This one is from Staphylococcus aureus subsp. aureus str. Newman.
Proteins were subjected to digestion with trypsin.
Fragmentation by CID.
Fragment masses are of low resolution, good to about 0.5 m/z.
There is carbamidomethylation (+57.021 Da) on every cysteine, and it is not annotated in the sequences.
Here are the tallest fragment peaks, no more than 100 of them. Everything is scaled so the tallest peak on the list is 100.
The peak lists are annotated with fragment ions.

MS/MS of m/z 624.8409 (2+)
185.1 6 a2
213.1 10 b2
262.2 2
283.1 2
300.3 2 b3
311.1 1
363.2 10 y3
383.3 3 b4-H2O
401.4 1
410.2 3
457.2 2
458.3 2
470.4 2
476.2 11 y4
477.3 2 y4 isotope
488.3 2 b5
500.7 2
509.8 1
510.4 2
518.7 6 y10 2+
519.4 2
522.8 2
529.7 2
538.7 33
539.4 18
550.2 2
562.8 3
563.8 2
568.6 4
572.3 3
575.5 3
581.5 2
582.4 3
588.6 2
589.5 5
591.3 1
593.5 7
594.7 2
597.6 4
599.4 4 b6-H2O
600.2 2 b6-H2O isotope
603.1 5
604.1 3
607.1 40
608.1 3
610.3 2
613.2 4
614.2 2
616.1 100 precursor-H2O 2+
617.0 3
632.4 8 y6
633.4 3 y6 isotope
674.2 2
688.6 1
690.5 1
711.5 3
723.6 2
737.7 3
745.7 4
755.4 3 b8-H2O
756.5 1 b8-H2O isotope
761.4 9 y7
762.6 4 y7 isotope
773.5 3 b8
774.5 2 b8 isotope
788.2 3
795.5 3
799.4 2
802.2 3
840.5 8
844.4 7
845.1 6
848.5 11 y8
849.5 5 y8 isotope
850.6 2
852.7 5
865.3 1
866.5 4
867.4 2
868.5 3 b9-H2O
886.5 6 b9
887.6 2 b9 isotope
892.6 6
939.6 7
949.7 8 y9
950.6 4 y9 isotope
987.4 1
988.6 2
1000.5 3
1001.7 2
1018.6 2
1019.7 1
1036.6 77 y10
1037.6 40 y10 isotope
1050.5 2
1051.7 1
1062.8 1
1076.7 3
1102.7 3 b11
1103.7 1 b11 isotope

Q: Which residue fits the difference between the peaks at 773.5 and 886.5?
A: Delta = 113.0; match: leucine or isoleucine (L/I) (residue mass 113.1).

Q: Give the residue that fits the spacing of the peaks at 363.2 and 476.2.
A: The interval measures 113.0 and matches leucine or isoleucine (L/I), residue mass 113.1.

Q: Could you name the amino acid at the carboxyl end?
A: K, lysine.

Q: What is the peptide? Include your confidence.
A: LVSTSEGVITDK 99%

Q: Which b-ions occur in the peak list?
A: b2, b3, b5, b8, b9 and b11.

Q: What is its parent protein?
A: Small ribosomal subunit protein uS8 (rpsH, A6QJ78), residues 105 to 116.

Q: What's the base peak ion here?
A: What appears at m/z 616.1 is precursor-H2O 2+, namely the whole peptide after loss of water.